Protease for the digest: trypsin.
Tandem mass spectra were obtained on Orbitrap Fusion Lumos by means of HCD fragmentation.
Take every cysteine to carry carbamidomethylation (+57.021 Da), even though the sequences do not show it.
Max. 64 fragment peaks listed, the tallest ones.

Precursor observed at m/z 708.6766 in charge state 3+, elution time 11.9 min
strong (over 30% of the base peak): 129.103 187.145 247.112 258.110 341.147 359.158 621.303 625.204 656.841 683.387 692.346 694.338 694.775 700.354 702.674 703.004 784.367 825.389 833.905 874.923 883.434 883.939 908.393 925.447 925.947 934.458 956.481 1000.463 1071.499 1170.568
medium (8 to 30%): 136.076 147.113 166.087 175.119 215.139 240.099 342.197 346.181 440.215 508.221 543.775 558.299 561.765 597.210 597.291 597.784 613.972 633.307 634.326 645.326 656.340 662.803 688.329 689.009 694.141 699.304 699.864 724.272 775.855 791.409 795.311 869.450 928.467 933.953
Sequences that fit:
1. (fo)-TQTVVSRPCQTSCYRPR (prob. 40%)
Neutral mass: 2123.008 Da
Annotation: 136.076 [immonium Y], 175.119 [y1], 240.099 [b2-H2O], 258.110 [b2], 341.147 [b3-H2O], 359.158 [b3], 440.215 [b4-H2O], 662.803 [y10^2], 702.674 [parent-H2O^3], 703.004 [parent-NH3^3], 775.855 [y12-NH3^2], 784.367 [y12^2], 825.389 [y13-NH3^2], 833.905 [y13^2], 874.923 [y14-NH3^2], 883.434 [y14^2], 883.939 [y14^2 13C], 925.447 [y15-NH3^2], 925.947 [y15-NH3^2 13C], 933.953 [y15^2], 934.458 [y15^2 13C]